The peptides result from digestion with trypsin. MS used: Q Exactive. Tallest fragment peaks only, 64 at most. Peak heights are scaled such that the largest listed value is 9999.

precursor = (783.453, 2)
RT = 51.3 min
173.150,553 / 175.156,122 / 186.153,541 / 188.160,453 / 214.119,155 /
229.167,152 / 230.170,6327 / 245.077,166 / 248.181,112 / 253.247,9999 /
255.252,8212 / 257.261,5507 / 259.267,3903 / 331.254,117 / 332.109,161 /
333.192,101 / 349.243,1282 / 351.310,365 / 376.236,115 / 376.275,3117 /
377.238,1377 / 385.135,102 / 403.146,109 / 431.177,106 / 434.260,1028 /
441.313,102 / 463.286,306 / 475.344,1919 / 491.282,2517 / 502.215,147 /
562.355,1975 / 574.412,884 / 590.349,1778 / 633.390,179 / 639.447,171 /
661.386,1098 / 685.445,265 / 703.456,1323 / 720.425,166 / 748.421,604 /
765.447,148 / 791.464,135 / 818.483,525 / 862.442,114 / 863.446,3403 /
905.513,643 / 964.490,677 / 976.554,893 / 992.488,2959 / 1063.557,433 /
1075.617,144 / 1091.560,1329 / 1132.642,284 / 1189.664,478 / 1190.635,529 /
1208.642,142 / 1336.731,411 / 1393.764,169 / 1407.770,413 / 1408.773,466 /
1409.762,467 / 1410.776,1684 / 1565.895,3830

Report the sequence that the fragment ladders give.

The neutral mass of the precursor (m/z 783.453, 2+) is 1564.891 Da.

With water plus a proton (19.018) as the starting point, the y ladder from the C-terminus reads:
y1 376.275: +357.257 = K(+229.16)
y2 475.344: +99.069 = V
y3 574.412: +99.068 = V
y4 703.456: +129.044 = E
y5 818.483: +115.027 = D
y6 905.513: +87.030 = S
y7 976.554: +71.041 = A
y8 1075.617: +99.063 = V
y9 1132.642: +57.025 = G
y10 1189.664: +57.022 = G
Step from the final y ion to the whole peptide (MH+): 376.23 = F with the terminal +229.16

b ions, from the N-terminus, starting at a proton (1.007):
b1 377.238: +376.231 = F with the terminal +229.16
b2 434.260: +57.022 = G
b3 491.282: +57.022 = G
b4 590.349: +99.067 = V
b5 661.386: +71.037 = A
b6 748.421: +87.035 = S
b7 863.446: +115.025 = D
b8 992.488: +129.042 = E
b9 1091.560: +99.072 = V
b10 1190.635: +99.075 = V
Last b ion to whole peptide (MH+, less water): 357.25 = K(+229.16)

Calculated mass 1564.887 Da; matched peptide [+229.1629]-FGGVASDEVVK[+229.1629].

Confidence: 99%
Assigned peaks: 214.119 int. GGV, 230.170 whole tag, 332.109 int. SDE, 349.243 a1, 376.275 y1, 377.238 b1, 403.146 int. ASDE, 431.177 int. SDEV, 434.260 b2, 463.286 a3, 475.344 y2, 491.282 b3, 562.355 a4, 574.412 y3, 590.349 b4, 633.390 a5, 661.386 b5, 685.445 y4-H2O, 703.456 y4, 720.425 a6, 748.421 b6, 818.483 y5, 863.446 b7, 905.513 y6, 964.490 a8, 976.554 y7, 992.488 b8, 1063.557 a9, 1075.617 y8, 1091.560 b9, 1132.642 y9, 1189.664 y10, 1190.635 b10, 1565.895 parent